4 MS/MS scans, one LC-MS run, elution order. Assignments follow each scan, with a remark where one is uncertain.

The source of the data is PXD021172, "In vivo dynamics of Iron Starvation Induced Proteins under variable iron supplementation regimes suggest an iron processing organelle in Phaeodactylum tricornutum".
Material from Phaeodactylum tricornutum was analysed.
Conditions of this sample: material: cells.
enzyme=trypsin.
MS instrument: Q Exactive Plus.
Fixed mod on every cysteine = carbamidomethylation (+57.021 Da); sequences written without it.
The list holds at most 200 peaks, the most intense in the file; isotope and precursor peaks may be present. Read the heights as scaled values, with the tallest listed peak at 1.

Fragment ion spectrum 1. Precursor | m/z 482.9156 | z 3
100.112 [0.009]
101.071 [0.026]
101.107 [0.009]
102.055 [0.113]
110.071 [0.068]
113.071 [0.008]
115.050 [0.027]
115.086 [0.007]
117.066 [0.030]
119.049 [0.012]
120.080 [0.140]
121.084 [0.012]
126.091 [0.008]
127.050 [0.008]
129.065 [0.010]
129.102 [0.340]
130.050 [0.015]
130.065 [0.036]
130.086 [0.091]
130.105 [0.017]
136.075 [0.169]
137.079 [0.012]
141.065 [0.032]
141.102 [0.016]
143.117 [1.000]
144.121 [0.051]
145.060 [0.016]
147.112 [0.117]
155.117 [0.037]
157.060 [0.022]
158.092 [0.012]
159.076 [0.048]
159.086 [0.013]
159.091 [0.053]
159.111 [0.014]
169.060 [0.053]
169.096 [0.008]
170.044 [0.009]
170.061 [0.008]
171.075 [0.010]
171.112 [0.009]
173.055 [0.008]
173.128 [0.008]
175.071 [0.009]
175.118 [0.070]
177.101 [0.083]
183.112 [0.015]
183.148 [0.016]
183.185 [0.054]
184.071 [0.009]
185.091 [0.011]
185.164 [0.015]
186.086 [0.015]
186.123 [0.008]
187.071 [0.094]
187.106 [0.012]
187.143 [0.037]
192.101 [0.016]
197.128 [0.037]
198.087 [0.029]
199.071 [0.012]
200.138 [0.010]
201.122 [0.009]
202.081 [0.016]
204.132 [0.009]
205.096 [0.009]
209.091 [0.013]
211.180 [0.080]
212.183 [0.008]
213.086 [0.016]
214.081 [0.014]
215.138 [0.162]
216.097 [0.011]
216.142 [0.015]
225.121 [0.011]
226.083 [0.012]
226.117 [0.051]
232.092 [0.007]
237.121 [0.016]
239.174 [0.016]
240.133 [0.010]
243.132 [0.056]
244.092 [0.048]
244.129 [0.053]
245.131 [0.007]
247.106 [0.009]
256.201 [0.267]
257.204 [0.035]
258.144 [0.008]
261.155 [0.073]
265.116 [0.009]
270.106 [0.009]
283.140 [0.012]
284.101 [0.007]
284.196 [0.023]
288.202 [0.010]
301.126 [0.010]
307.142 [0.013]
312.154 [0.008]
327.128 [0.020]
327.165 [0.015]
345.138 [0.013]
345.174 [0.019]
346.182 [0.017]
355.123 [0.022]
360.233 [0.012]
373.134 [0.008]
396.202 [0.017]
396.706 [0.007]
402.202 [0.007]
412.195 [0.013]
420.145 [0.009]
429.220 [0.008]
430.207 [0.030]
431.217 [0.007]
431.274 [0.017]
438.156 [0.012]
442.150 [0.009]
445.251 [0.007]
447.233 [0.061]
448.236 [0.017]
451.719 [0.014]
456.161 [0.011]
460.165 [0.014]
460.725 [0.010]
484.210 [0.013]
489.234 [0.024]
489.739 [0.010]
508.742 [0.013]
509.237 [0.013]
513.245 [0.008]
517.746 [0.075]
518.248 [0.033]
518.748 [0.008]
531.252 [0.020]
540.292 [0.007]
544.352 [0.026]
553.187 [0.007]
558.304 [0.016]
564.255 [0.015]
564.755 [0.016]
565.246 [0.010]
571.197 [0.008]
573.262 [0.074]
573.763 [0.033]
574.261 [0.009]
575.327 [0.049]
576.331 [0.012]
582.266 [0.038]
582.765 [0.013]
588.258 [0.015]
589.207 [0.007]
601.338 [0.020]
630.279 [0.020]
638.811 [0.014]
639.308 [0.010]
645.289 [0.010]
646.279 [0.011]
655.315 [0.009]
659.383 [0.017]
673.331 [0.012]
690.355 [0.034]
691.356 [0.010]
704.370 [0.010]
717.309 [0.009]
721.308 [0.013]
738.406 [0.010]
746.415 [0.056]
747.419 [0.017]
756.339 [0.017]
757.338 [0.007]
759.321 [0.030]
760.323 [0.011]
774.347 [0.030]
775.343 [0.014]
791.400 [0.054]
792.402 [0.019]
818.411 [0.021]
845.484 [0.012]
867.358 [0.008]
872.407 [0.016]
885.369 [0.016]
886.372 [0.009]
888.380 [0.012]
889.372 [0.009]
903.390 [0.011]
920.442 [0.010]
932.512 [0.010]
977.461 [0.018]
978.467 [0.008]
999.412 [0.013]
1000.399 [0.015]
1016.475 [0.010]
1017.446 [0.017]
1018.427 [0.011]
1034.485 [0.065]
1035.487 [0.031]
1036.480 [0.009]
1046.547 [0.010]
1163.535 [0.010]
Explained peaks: none made
Rank 1: not identified

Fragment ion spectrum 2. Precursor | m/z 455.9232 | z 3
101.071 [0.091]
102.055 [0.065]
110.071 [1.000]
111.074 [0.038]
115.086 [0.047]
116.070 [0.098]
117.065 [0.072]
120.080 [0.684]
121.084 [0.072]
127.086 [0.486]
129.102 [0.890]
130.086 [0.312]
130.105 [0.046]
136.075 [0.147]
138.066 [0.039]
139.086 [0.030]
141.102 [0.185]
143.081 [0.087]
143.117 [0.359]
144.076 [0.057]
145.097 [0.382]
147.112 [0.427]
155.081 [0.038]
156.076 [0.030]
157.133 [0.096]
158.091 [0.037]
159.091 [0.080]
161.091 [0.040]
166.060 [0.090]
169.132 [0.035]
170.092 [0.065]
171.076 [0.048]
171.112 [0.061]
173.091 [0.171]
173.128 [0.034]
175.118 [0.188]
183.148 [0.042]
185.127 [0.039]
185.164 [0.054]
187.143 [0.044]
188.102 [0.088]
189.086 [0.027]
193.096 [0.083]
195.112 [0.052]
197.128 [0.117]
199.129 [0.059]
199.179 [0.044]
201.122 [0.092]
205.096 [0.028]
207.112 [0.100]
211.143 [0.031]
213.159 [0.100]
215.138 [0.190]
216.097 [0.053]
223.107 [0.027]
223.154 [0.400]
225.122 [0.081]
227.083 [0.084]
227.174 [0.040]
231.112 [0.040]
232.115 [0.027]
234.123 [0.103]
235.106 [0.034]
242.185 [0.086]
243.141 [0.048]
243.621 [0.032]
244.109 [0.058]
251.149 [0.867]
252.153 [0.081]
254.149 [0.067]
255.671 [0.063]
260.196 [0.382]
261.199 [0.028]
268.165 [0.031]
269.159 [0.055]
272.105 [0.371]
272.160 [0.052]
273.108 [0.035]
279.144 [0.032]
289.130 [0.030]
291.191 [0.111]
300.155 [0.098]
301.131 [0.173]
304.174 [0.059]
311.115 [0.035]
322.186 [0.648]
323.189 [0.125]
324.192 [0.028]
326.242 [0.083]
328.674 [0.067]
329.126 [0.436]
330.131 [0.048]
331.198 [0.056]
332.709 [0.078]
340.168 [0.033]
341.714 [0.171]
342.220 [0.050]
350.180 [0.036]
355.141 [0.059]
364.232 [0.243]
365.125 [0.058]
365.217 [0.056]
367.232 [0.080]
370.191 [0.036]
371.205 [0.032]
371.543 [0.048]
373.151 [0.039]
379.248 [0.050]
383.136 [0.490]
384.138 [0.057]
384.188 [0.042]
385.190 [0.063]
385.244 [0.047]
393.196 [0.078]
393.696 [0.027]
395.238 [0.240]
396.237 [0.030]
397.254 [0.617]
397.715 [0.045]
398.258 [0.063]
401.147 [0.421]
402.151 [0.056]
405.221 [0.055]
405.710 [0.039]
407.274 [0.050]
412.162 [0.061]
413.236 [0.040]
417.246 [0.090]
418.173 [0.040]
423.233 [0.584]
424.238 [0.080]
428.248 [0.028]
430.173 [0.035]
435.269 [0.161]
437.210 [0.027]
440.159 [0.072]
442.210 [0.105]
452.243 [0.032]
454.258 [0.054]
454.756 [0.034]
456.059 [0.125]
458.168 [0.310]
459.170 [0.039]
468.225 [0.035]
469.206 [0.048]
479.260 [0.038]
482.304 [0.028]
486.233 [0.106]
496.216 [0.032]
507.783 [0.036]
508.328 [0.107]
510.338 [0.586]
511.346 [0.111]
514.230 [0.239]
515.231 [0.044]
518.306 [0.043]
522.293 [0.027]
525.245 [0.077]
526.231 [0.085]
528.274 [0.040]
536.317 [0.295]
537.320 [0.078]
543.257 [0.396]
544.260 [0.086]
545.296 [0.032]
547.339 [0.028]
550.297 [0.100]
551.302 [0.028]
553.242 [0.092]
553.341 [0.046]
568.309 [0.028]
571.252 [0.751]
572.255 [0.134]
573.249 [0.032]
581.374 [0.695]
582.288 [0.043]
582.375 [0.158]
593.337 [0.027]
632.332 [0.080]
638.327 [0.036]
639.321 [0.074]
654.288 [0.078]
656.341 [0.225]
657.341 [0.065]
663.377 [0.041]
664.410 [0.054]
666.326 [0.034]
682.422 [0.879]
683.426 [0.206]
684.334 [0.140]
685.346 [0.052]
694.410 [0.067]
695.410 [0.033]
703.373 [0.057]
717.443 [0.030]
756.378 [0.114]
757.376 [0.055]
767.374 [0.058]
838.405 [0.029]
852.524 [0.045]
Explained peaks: imm(Q) = 101.071; imm(E) = 102.055; imm(H) = 110.071; imm(H) isotope = 111.074; y1-NH3 = 158.091; y1 = 175.118; a2 = 223.154; b2 = 251.149; b2 isotope = 252.153; b3 = 364.232; y3 = 417.246; b4 = 479.260; y4-NH3 = 528.274; y4 = 545.296; b5 = 550.297; b5 isotope = 551.302; y5 = 632.332; b6 = 663.377; y6 = 703.373
Rank 1: IHLDAIASQLER, probability 55%

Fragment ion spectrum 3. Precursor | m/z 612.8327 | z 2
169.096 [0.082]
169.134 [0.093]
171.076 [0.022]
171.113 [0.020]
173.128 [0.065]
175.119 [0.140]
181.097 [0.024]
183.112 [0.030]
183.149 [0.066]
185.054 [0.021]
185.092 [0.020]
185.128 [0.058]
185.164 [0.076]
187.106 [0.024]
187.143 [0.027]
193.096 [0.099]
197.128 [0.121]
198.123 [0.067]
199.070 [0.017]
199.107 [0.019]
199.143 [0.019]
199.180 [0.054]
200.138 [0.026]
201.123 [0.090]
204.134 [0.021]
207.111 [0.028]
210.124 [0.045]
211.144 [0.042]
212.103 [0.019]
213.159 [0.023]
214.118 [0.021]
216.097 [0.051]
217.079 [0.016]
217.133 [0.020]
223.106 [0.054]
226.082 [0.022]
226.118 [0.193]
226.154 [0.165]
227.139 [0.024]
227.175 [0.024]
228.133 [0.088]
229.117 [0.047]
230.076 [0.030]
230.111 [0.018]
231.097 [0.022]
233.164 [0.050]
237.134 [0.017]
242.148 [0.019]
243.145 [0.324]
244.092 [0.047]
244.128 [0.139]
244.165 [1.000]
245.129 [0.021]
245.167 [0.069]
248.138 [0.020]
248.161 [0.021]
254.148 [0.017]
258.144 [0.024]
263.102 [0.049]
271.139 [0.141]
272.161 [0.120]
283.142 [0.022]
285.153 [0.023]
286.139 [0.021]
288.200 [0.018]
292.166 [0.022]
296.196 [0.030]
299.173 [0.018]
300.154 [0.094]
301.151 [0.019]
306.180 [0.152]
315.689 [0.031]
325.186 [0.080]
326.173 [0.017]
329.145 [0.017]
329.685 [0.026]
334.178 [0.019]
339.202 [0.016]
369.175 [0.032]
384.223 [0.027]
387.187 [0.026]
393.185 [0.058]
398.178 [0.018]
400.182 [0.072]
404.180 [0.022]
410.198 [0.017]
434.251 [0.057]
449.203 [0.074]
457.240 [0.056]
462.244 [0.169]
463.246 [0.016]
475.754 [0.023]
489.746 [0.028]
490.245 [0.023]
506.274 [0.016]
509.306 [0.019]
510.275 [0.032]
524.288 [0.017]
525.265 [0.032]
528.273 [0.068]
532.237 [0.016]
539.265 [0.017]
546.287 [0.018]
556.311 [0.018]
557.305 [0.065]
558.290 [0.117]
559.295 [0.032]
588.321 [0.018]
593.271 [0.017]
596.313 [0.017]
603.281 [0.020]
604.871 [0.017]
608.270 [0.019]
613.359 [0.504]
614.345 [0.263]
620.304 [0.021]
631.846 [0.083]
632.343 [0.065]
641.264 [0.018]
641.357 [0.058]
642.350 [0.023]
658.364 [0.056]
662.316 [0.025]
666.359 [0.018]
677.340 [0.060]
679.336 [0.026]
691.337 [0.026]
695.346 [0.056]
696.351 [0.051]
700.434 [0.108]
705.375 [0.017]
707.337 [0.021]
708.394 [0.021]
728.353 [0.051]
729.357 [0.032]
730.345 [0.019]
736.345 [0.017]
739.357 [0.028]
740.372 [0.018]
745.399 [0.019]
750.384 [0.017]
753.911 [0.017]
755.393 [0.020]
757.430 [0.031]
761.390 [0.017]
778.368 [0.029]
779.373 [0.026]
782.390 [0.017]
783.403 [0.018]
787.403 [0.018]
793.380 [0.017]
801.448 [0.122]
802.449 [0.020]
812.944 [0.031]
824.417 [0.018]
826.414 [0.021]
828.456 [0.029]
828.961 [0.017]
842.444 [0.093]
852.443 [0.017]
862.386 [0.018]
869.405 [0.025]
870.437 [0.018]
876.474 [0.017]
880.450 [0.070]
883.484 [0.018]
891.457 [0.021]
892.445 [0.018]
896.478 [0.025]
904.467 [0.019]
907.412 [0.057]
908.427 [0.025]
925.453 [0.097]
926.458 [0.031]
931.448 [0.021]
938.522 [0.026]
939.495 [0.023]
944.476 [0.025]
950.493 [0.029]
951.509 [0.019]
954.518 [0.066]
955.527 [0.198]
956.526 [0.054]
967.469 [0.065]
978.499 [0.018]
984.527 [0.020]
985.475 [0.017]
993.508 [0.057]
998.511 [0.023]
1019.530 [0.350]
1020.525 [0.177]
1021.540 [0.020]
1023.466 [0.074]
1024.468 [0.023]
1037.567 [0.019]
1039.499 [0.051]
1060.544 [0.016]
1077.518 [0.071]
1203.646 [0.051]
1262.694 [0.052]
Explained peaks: none made
Rank 1: unknown

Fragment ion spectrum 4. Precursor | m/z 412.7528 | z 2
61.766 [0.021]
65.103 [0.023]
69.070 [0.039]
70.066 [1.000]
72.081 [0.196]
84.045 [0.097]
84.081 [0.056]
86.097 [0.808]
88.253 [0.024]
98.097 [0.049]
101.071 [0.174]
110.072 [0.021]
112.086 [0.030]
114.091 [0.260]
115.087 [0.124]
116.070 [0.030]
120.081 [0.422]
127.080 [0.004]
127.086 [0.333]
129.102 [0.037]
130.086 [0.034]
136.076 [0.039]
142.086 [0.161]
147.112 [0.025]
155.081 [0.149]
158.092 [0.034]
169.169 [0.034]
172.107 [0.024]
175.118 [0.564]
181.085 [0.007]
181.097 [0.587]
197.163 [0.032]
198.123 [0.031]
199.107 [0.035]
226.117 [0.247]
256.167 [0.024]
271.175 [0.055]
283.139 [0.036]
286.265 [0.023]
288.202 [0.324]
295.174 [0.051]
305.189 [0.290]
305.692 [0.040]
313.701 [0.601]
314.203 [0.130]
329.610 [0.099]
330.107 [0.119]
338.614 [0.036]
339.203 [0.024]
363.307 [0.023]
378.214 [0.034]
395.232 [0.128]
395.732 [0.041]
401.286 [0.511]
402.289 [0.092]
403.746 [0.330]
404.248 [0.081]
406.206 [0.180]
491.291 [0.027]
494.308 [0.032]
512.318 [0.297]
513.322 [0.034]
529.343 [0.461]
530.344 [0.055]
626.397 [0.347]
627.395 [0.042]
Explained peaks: a1 = 84.045; imm(L/I) = 86.097; imm(Q) = 101.071; imm(R-NH3) = 112.086; a2 = 155.081; y1-NH3 = 158.092; y1 = 175.118; y2-NH3 = 271.175; y2 = 288.202; y3 = 401.286; y3 isotope = 402.289; parent-H2O²⁺ = 403.746; parent-H2O²⁺ isotope = 404.248; b4-H2O = 406.206; y4-NH3 = 512.318; y4-NH3 isotope = 513.322; y4 = 529.343; y4 isotope = 530.344
Rank 1: [-17.0265]-QALQILR, probability 60%